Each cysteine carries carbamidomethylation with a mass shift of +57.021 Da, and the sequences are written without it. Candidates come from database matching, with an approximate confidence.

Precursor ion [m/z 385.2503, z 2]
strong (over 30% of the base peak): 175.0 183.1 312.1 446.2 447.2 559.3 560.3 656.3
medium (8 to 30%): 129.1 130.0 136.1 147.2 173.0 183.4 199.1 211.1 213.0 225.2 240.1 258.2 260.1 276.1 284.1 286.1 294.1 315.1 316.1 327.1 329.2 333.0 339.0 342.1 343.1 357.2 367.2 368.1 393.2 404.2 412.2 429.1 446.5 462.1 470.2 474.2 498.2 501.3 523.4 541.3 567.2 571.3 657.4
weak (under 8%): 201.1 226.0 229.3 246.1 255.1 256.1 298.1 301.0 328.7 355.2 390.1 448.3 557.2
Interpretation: IPILSAR (99%)
Modifications: none
Formula: C35H64N10O9
Calculated mass: 768.4858 Da
Share of listed intensity explained: 37%
Bonds covered: 6 of 6
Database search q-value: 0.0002
Organism: Trichodesmium erythraeum
Residues whose order the peaks leave open: none
Marked peaks:
y4: 446.2
y5: 559.3
a2: 183.1
y6: 656.3
y1: 175.0
b2: 211.1
y3: 333.0
y4-NH3: 429.1
y6 isotope: 657.4
y3-H2O: 315.1
y6++: 328.7
y2: 246.1

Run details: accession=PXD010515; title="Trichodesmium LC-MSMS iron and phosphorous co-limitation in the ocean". The origin of the sample is Trichodesmium erythraeum IMS101. Cleaved with trypsin. Measured on Orbitrap Fusion. Fragment tolerance: 0.5 m/z.